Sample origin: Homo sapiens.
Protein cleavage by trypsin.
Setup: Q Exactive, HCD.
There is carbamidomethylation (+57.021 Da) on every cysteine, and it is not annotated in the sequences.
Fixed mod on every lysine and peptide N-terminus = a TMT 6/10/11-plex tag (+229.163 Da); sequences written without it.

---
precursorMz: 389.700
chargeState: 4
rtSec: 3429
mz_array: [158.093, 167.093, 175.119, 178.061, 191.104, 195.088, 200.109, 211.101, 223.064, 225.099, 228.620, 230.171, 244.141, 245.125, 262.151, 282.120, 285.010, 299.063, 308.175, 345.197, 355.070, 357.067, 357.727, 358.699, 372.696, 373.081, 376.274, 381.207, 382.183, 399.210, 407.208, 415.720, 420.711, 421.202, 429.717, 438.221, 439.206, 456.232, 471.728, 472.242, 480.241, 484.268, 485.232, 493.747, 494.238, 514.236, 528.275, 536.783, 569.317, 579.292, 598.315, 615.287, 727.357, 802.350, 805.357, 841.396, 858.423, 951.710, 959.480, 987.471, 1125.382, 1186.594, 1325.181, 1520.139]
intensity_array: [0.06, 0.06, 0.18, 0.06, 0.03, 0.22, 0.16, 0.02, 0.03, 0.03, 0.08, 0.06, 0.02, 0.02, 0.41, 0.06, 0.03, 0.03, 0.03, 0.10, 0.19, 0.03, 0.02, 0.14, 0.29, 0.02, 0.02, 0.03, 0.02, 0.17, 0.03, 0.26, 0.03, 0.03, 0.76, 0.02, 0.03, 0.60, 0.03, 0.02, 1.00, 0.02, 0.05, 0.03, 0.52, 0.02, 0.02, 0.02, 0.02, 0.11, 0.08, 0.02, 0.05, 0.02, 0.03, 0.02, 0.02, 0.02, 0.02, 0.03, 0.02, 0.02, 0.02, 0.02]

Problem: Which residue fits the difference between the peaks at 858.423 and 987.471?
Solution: The match is glutamate (E): gap 129.048, residue mass 129.043.

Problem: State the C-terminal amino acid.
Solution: R, arginine.

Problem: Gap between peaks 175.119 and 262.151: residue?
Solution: That is a gap of 87.032, so it matches serine (S) (residue mass 87.032).

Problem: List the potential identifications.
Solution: DRNENEIGHSR (confidence 99%)

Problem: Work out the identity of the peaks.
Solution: y(1) = 175.119, y(2) = 262.151, y(3) = 399.210, y(3)++ = 200.109, y(4) = 456.232, y(4)++ = 228.620, y(5) = 569.317, b(1) = 345.197, b(3)++ = 308.175, b(4)++ = 372.696, b(5) = 858.423, b(5)++ = 429.717, b(6) = 987.471, b(6)++ = 494.238, b(8)++ = 579.292, y(1)-NH3 = 158.093, y(2)-H2O = 244.141, y(2)-NH3 = 245.125, y(3)-NH3 = 382.183, y(3)-H2O++ = 191.104, y(4)-H2O = 438.221, y(4)-NH3 = 439.206, b(2)-NH3 = 484.268, b(3)-NH3 = 598.315, b(4)-NH3 = 727.357, b(5)-NH3 = 841.396, b(5)-H2O++ = 420.711, b(5)-NH3++ = 421.202, b(6)-H2O++ = 485.232, a(6) = 959.480, internal GH-CO = 167.093, internal GH = 195.088, internal HS = 225.099, internal GHS = 282.120, internal RNEN = 514.236, whole tag = 230.171

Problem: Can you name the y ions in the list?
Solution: y1, y2, y3, y4 and y5.